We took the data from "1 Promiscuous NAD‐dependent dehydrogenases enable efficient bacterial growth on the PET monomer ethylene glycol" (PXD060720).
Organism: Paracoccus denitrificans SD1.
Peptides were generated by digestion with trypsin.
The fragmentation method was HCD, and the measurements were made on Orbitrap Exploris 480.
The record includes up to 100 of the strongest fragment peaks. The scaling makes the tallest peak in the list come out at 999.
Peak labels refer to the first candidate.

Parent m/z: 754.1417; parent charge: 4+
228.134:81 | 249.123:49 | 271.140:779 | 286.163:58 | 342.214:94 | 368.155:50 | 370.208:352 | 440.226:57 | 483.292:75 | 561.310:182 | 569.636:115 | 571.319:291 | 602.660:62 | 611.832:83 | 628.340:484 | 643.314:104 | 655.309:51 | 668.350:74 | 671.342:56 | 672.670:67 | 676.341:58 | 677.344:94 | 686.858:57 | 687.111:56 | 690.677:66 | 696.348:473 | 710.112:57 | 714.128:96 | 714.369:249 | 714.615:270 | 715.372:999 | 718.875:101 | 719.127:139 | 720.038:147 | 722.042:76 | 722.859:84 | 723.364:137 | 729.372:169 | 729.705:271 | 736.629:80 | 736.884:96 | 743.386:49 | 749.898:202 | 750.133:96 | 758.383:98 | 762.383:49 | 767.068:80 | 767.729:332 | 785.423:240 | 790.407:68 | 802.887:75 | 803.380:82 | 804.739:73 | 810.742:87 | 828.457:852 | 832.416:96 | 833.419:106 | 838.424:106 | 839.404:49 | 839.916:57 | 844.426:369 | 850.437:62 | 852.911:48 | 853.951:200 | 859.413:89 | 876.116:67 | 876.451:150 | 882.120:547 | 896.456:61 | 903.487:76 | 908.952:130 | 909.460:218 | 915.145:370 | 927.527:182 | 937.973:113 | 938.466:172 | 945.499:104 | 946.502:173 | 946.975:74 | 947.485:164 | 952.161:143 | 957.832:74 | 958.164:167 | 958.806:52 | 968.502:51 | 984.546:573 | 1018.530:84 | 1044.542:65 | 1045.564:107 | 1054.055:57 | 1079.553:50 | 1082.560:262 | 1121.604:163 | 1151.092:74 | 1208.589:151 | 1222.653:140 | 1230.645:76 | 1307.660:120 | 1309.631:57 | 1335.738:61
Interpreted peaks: 228.134 internal QV; 271.140 b3; 286.163 y5++; 342.214 a4; 368.155 internal TEH; 370.208 b4; 483.292 b5; 561.310 y11++; 569.636 y16+++; 571.319 y5; 602.660 y17+++; 611.832 y12++; 628.340 y6; 677.344 b19+++; 696.348 b20+++; 715.372 y7; 722.042 y21+++; 722.859 b14++; 723.364 b14++ isotope; 729.372 b21+++; 729.705 b21+++ isotope; 749.898 y14++; 758.383 b15++; 767.068 b22+++; 767.729 y22+++; 785.423 y15++; 810.742 y23+++; 828.457 y8; 833.419 b8-NH3; 839.916 b16++; 844.426 y24+++; 850.437 b8; 853.951 y16++; 882.120 y25+++; 896.456 b17++; 903.487 y17++; 915.145 y26+++; 927.527 y9; 937.973 b18-H2O++; 938.466 b18-NH3++; 946.975 b18++; 957.832 y27+++; 958.164 y27+++ isotope; 984.546 y10; 1018.530 y19++; 1054.055 y20++; 1079.553 b11; 1082.560 y21++; 1121.604 y11; 1151.092 y22++; 1208.589 b12; 1222.653 y12; 1307.660 b13; 1335.738 y13
Best candidate: AAQVLTEHGATEVHAYITHGVLSGPAVER
Match probability: 99%
Close rivals: none in contention
Calculated monoisotopic mass: 3012.5417 Da
Precursor error: -1.3 ppm
Intensity explained: 72%
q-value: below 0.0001
Species: Paracoccus denitrificans
Stretches of unproven order: P25-R29